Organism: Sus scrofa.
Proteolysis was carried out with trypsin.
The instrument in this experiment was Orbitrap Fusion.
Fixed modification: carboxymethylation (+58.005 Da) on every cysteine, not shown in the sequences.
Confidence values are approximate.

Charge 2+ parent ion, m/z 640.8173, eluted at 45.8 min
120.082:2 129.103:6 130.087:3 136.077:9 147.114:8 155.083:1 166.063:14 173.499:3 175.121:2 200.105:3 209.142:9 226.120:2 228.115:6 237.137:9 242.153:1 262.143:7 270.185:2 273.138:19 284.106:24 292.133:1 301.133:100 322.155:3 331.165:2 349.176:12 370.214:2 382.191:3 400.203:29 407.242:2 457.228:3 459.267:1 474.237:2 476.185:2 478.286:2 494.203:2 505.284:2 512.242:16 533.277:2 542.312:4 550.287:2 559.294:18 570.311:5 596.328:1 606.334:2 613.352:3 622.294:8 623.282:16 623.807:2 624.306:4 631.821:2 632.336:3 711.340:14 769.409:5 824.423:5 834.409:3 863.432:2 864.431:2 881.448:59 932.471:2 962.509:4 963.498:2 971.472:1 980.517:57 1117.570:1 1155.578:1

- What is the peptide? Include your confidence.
  1. YHVGLAQYSDK (prob. 99%)

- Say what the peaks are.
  {"y1-H2O": 129.103, "y1-NH3": 130.087, "Y immonium": 136.077, "y1": 147.114, "int(AQ)": 200.105, "int(HV-CO)": 209.142, "int(HV)": 237.137, "int(GLA)": 242.153, "y2": 262.143, "int(VGL)": 270.185, "a2": 273.138, "int(QY)": 292.133, "b2": 301.133, "y3-H2O": 331.165, "y3": 349.176, "int(GLAQ)": 370.214, "b3-H2O": 382.191, "b3": 400.203, "int(HVGL)": 407.242, "b4": 457.228, "y4": 512.242, "a5": 542.312, "y10-H2O++": 550.287, "y10++": 559.294, "b5": 570.311, "y5-H2O": 622.294, "p-H2O++": 631.821, "y6": 711.340, "b7": 769.409, "y7": 824.423, "y8-H2O": 863.432, "y8-H2O isotope": 864.431, "y8": 881.448, "b8": 932.471, "y9-H2O": 962.509, "y9-NH3": 963.498, "y9": 980.517, "y10": 1117.570}

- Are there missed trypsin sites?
  No, none.

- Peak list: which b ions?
  b2, b3, b4, b5, b7 and b8.

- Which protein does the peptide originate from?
  Collagen alpha-5(VI) chain (COL6A5, A0A8D1H7U8), residues 65 to 75; number of other genes with the same peptide: 11.